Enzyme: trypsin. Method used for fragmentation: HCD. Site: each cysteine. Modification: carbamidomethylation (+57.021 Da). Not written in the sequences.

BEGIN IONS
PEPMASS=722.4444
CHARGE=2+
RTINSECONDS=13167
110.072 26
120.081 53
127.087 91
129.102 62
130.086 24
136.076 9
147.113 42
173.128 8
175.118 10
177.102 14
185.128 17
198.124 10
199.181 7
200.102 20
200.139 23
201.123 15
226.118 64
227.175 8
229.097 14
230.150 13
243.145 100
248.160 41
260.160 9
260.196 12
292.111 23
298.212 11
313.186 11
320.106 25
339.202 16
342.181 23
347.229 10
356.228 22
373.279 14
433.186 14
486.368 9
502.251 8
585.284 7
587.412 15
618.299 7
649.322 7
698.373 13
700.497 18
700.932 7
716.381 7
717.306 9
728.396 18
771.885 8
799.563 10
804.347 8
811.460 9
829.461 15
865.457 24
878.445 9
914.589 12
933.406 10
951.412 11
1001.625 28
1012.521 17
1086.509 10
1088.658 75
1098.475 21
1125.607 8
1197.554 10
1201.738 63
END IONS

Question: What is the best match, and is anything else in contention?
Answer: (carb)-AKLSSDVLTLLIK (0.99)

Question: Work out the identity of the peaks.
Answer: 147.11 is y1 | 260.20 is y2 | 373.28 is y3 | 486.37 is y4 | 587.41 is y5 | 700.50 is y6 | 799.56 is y7 | 914.59 is y8 | 1001.63 is y9 | 1088.66 is y10 | 1201.74 is y11 | 243.15 is b2 | 356.23 is b3 | 129.10 is y1-H2O | 130.09 is y1-NH3 | 226.12 is b2-NH3 | 339.20 is b3-NH3